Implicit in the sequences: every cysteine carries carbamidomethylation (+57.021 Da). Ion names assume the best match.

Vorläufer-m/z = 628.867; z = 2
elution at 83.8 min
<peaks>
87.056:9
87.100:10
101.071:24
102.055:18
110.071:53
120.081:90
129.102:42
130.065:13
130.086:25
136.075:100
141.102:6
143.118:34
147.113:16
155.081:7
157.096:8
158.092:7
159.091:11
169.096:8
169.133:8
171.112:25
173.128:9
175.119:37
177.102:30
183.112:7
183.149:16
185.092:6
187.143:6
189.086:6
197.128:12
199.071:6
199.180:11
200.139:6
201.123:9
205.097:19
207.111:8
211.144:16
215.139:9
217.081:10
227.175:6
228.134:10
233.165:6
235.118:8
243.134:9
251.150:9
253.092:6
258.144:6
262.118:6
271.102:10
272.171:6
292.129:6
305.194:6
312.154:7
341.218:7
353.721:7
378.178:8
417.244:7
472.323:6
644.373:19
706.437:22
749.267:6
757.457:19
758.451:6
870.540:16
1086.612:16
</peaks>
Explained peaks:
y1+ 175.12
y3+ 417.24
y5+ 644.37
y6+ 757.46
y7+ 870.54
y9+ 1086.61
b2+ 171.11
b3+ 258.14
y1-NH3+ 158.09
a2+ 143.12
Imm-N 87.06
Imm-E 102.06
First choice: VASELINILER
Est. probability: 0.99
Could also be: none found
Elemental formula: C55H97N15O18; Explained intensity: 22%; Protein's organism: Homo sapiens; Observed mass: 1255.719 Da; Order not shown by the fragments: V1-A2, N7-I8, L9-E10

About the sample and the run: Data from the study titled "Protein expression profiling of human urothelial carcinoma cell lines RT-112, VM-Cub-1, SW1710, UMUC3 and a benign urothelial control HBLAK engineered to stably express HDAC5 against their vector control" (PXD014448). This one is from Homo sapiens. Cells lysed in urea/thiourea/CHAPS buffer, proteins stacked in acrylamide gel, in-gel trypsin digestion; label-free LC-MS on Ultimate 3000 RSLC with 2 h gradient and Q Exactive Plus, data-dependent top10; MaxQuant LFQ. The sample: strain: UM-UC-3; material: cultured cells; genotype: empty vector control; health: urothelial carcinoma; medium: DMEM GlutaMAX with 10% fetal calf serum. Proteolysis was carried out with trypsin. Peptide fragmentation: HCD.